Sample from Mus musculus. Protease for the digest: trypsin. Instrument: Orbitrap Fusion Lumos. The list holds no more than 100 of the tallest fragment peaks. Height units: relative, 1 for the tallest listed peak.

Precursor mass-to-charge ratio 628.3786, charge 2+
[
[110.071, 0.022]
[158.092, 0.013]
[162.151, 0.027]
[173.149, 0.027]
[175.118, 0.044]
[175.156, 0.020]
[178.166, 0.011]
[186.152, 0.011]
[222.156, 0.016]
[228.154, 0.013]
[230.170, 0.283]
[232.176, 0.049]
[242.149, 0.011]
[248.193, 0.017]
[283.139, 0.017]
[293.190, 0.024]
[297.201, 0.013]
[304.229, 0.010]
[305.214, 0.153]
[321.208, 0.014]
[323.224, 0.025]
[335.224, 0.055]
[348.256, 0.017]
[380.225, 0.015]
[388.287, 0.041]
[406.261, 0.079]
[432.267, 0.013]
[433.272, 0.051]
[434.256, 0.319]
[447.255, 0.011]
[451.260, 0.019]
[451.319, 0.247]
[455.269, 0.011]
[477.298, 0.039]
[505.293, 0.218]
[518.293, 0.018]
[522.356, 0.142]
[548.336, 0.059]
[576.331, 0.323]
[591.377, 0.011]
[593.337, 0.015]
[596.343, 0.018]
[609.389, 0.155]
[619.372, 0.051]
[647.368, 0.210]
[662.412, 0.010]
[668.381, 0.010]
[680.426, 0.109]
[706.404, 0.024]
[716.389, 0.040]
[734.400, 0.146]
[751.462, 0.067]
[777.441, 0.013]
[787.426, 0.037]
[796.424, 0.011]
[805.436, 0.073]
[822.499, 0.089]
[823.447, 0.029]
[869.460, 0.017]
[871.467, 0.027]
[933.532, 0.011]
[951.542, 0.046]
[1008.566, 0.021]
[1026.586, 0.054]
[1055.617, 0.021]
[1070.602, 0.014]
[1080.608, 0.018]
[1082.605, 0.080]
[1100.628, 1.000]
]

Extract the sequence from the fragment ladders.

The neutral mass calculated from the precursor m/z 628.3786 and charge 2+ is 1254.743 Da.

y series | from C-terminus | start H2O + H+ (19.018):
y1 451.319: +432.301 = K(+304.21)
y2 522.356: +71.037 = A
y3 609.389: +87.033 = S
y4 680.426: +71.037 = A
y5 751.462: +71.036 = A
y6 822.499: +71.037 = A
Whole peptide (MH+) minus the last y ion: 433.25 = E with the terminal +304.21

The b ions, taken from the N-terminus, build up from a proton (1.007):
b1 434.256: +433.249 = E with the terminal +304.21
b2 505.293: +71.037 = A
b3 576.331: +71.038 = A
b4 647.368: +71.037 = A
b5 734.400: +87.032 = S
b6 805.436: +71.036 = A
Interval from the last b ion to the full peptide (MH+ less H2O): 432.30 = K(+304.21)

The spectrum is assigned to (+304.21)-EAAASAK(+304.21), calculated mass 1254.743 Da.

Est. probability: 99%
Fragment matches: 451.319 y1, 522.356 y2, 609.389 y3, 680.426 y4, 751.462 y5, 822.499 y6, 434.256 b1, 505.293 b2, 576.331 b3, 647.368 b4, 734.400 b5, 805.436 b6, 591.377 y3-H2O, 662.412 y4-H2O, 716.389 b5-H2O, 787.426 b6-H2O, 406.261 a1, 477.298 a2, 548.336 a3, 706.404 a5, 777.441 a6, 619.372 precursor-H2O++, 305.214 intact tag